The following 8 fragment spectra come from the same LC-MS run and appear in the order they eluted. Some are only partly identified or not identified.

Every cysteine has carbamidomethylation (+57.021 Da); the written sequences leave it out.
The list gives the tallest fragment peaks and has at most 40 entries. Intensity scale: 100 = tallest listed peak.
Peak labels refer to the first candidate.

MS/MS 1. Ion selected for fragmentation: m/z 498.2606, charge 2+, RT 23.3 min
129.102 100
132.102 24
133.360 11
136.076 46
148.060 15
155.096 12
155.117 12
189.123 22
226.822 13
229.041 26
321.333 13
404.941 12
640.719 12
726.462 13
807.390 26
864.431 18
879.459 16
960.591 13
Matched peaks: 132.102 -> y1, 136.076 -> immonium Y, 189.123 -> y2, 807.390 -> b6, 864.431 -> b7
Assignment: KRTYEEGL
Confidence in the match: 0.90

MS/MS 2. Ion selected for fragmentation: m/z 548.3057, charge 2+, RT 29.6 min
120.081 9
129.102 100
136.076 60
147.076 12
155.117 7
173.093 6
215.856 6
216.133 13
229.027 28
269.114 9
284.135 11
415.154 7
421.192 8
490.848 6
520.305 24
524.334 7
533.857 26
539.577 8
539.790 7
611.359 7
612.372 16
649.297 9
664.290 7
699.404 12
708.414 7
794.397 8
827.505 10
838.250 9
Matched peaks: 136.076 -> immonium Y, 269.114 -> y2, 539.790 -> parent-NH3++, 612.372 -> b6, 699.404 -> b7, 827.505 -> b8
Assignment: KAIAIDSKYS
Confidence in the match: 0.90
Likely also present: KQEYDESGPSIVHR/3 at m/z 548.94, with 524.334 -> y4, 611.359 -> y5, 664.290 -> b5, 708.414 -> y6

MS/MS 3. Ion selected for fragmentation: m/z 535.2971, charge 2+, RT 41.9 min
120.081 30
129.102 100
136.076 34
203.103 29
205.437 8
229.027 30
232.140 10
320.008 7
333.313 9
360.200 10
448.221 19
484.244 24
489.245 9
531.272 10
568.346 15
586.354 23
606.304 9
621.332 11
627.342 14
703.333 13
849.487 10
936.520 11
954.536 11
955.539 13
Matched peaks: 203.103 -> y2, 484.244 -> y5, 568.346 -> b6-H2O, 586.354 -> b6, 849.487 -> b9-H2O, 936.520 -> b10-H2O, 954.536 -> b10, 955.539 -> b10 iso1
Assignment: KVGSLTPPSSP
Confidence in the match: 0.90

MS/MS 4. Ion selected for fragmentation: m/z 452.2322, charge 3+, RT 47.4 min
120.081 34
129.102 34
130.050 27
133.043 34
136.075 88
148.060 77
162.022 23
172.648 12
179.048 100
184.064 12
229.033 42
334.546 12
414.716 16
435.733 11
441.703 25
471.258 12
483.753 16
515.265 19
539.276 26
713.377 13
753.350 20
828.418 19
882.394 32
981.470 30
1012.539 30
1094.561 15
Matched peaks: 130.050 -> y1-H2O, 148.060 -> y1, 441.703 -> b8++, 713.377 -> y6-H2O, 753.350 -> b7, 882.394 -> b8, 981.470 -> b9, 1094.561 -> b10
Assignment: KHTDAAEEVLLE
Confidence in the match: 0.90

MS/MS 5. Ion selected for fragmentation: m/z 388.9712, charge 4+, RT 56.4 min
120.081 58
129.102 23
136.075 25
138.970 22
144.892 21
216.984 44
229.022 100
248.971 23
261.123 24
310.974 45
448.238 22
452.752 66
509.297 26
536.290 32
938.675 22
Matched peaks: 120.081 -> immonium F, 136.075 -> immonium Y, 452.752 -> y7++, 509.297 -> y8++, 536.290 -> b4
Assignment: KPYFLEAYRPIR
Confidence in the match: 0.60
Other candidates: something unlisted (prob. 0.40)

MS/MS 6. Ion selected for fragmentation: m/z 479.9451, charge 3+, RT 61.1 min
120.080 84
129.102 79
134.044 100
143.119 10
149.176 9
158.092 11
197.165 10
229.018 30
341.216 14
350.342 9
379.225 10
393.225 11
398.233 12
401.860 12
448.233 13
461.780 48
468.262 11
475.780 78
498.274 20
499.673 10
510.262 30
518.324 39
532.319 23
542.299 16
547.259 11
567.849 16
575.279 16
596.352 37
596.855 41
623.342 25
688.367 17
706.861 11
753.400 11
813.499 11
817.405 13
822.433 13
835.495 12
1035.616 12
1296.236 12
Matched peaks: 120.080 -> immonium F, 134.044 -> y1, 393.225 -> int AHLA, 475.780 -> b9++, 532.319 -> b10++, 567.849 -> b11++, 596.352 -> b12++, 596.855 -> b12++ iso1, 813.499 -> b8
Assignment: KIKAPGFAHLAGLD
Confidence in the match: 0.90

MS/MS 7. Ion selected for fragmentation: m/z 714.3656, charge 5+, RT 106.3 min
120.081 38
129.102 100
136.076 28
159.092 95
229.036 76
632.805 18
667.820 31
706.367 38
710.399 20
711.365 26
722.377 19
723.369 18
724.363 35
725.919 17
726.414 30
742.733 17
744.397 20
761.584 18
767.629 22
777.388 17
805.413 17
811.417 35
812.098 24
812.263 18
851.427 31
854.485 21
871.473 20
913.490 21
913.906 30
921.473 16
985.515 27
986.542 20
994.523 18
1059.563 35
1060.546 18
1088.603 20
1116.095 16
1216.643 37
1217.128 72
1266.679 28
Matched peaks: 159.092 -> immonium W, 667.820 -> b12++, 706.367 -> b19+++, 722.377 -> y6, 724.363 -> b6, 811.417 -> b22+++, 851.427 -> y7, 985.515 -> b18-H2O++, 994.523 -> b18++, 1216.643 -> b22++, 1217.128 -> y21++
Assignment: KLESEHPDQAQAILSRLAEISDVWEEMKTTL
Confidence in the match: 0.90

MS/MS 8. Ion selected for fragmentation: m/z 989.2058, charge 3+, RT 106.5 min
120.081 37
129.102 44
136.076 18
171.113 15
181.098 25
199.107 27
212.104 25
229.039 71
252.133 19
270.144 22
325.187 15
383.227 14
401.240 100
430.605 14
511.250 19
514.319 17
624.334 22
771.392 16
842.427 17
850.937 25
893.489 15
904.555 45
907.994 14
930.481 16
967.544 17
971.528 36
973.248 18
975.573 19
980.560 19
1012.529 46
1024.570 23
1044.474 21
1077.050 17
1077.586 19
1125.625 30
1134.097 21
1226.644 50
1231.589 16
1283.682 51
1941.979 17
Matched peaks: 120.081 -> immonium F, 252.133 -> int PTA-H2O, 270.144 -> int PTA, 325.187 -> int PNI, 383.227 -> y4-H2O, 401.240 -> y4, 511.250 -> int PNIGE, 514.319 -> y5, 624.334 -> int PNIGEL, 771.392 -> b7, 842.427 -> b8, 850.937 -> b16++, 971.528 -> b18++, 1012.529 -> b10, 1024.570 -> y10, 1077.050 -> b20++, 1125.625 -> b11, 1226.644 -> b23++
Assignment: KEGLDEVAGIINDAKFIQPNIGELPTAL
Confidence in the match: 0.90

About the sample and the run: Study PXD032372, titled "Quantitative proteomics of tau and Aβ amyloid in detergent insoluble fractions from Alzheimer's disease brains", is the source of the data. The sample derives from Homo sapiens. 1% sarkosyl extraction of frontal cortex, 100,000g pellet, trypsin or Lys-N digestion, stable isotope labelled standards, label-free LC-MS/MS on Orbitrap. The sample: material: frontal cortex; clinical group: Alzheimer's disease. The digest was prepared with Lys-N. Recorded with HCD fragmentation (instrument: Orbitrap Eclipse).